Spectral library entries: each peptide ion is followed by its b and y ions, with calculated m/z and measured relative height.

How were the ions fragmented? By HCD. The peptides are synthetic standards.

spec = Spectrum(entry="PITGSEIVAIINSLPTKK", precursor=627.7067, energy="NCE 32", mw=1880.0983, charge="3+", mz_values=[147.11,211.14,275.21,312.19,369.21,376.26,394.24,450.78,456.25,473.31,507.32,542.84,585.29,586.39,592.37,648.92,673.42,698.37,713.44,756.95,785.46,787.47,797.44,835.99,868.48,892.53,900.55,981.56,1013.64,1084.67,1094.65,1183.74,1296.82], intensity_values=[0.05,0.32,0.08,0.10,0.02,0.02,0.05,0.15,0.02,0.85,0.10,0.08,0.37,0.15,0.06,0.02,0.29,0.70,0.03,0.05,0.13,1.00,0.36,0.58,0.69,0.18,0.95,0.22,0.46,0.68,0.02,0.31,0.05], ann=["y1","b2","y2","b3","b4","y3","y7++","y8++","b5","y4","y9++","y10++","b6","y5","y11++","y12++","y6","b7","y13++","y14++","y15++","y7","b8","y16++","b9","y17++","y8","b10","y9","y10","b11","y11","y12"])

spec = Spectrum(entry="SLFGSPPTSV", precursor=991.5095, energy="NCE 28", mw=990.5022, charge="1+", mz_values=[403.22,500.27,587.30,589.30,787.40,791.39,874.43], intensity_values=[0.03,1.00,0.03,0.01,0.01,0.02,0.01], ann=["y4","y5","y6","b6","b8","y8","b9"])

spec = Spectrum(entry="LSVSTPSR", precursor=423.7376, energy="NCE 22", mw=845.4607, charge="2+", mz_values=[175.12,201.12,300.19,323.68,359.20,367.20,387.22,460.25,488.27,547.28,646.35,733.38], intensity_values=[0.01,0.30,0.03,0.06,0.14,0.03,0.03,0.16,0.01,1.00,0.45,0.38], ann=["y1","b2","b3","y6++","y3","y7++","b4","y4","b5","y5","y6","y7"])